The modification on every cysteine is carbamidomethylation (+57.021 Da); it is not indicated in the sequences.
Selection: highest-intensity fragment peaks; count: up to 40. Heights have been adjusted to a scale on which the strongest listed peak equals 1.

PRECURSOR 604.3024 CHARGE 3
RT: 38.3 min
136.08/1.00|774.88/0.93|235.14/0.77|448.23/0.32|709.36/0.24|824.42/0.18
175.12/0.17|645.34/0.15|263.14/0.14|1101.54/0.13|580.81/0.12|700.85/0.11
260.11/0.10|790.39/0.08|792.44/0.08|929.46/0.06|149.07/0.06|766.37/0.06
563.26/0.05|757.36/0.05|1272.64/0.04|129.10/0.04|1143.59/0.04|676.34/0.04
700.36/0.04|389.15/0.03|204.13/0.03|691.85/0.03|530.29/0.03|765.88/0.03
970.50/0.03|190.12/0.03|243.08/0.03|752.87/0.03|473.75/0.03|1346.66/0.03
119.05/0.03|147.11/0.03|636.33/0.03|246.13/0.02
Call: YVMQETIRNLDCIR (prob. 0.99)
Modified residues: only the fixed ones
Precursor error: -0.7 ppm
Measured neutral mass: 1809.885 Da
Stretches of unproven order: C12-I13
Assigned peaks: 136.08 immonium Y; 175.12 y1; 235.14 a2; 260.11 int. MQ; 263.14 b2; 389.15 int. MQE; 448.23 y3; 473.75 y7++; 530.29 y8++; 563.26 y4; 580.81 y9++; 636.33 y10-H2O++; 645.34 y10++; 676.34 y5; 700.36 y11-H2O++; 700.85 y11-NH3++; 709.36 y11++; 765.88 y12-H2O++; 766.37 y12-NH3++; 774.88 y12++; 790.39 y6; 824.42 y13++; 929.46 y7-NH3; 1143.59 y9-NH3; 1272.64 y10-NH3

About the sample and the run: Experimental condition: run type: standard. Fragmentation type: HCD. Material: synthetic peptides.